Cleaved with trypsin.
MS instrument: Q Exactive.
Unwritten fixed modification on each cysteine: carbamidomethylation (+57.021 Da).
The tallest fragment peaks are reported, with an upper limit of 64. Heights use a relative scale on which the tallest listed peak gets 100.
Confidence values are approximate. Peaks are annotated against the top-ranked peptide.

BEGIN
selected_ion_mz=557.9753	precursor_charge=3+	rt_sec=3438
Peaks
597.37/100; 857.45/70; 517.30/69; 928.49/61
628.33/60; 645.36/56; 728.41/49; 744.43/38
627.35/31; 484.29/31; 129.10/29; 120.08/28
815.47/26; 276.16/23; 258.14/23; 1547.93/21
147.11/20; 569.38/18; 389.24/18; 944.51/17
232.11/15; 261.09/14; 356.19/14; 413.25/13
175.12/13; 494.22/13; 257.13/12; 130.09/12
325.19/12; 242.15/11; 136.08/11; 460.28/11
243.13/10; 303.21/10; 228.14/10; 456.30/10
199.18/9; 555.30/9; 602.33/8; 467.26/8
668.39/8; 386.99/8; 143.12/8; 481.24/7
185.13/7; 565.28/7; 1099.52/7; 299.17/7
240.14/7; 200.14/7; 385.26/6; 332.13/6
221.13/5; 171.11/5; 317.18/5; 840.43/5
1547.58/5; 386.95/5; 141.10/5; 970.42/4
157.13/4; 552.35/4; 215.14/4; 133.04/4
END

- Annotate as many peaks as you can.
  b(6) (597.37), b(8) (857.45), y(5) (517.30), b(9) (928.49), y(6)-NH3 (628.33), y(6) (645.36), b(7) (728.41), y(7) (744.43), y(6)-H2O (627.35), b(5) (484.29), y(1)-H2O (129.10), y(8) (815.47), y(2) (276.16), y(2)-H2O (258.14), y(1) (147.11), a(6) (569.38), y(3) (389.24), y(9) (944.51), int(ME) (261.09), int(GNIA) (356.19), b(4) (413.25), int(QGA) (257.13), y(1)-NH3 (130.09), int(GAL) (242.15), y(4) (460.28), int(LE) (243.13), int(NI) (228.14), a(5) (456.30), b(5)-NH3 (467.26), int(AV-CO) (143.12), int(IA) (185.13), int(NIA) (299.17), int(NI-CO) (200.14), a(4) (385.26), int(MEA) (332.13), int(AV) (171.11), b(8)-NH3 (840.43), int(IA-CO) (157.13), int(LE-CO) (215.14)

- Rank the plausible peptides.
  * KGNIALMEAVQGALEK | 99%

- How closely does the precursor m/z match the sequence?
  Calculation gives m/z 557.9748, hence an error of +0.9 ppm.